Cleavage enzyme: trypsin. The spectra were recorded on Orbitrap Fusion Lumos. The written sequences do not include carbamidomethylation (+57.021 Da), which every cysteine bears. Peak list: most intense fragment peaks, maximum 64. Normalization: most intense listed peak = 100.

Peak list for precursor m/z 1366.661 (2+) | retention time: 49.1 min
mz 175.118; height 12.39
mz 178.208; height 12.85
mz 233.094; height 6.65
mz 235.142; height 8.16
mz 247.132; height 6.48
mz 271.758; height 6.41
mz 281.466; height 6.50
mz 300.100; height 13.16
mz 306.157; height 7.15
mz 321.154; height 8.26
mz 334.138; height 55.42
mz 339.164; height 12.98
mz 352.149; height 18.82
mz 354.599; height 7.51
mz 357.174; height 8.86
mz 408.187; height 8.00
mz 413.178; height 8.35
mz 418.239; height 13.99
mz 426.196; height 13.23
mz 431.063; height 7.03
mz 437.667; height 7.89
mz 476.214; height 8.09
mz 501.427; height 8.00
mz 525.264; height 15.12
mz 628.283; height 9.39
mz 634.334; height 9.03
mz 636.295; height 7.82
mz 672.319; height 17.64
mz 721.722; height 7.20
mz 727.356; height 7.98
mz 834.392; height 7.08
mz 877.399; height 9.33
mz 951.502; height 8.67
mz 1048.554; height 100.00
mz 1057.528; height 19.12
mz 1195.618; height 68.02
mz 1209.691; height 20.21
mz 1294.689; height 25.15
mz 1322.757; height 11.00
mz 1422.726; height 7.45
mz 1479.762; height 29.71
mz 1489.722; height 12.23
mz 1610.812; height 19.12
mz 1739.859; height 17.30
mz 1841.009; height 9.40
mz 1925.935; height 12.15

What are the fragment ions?
- 175.118: y1
- 306.157: y2
- 634.334: y5
- 951.502: y8
- 1048.554: y9
- 1195.618: y10
- 1294.689: y11
- 1422.726: y12
- 1479.762: y13
- 1610.812: y14
- 1739.859: y15
- 1925.935: y17
- 352.149: b3
- 334.138: b3-H2O
- 357.174: int. PGTT

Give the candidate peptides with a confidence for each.
TSYVPGTTSVEMGQVFPGFLSQIMR (near certain, 99%)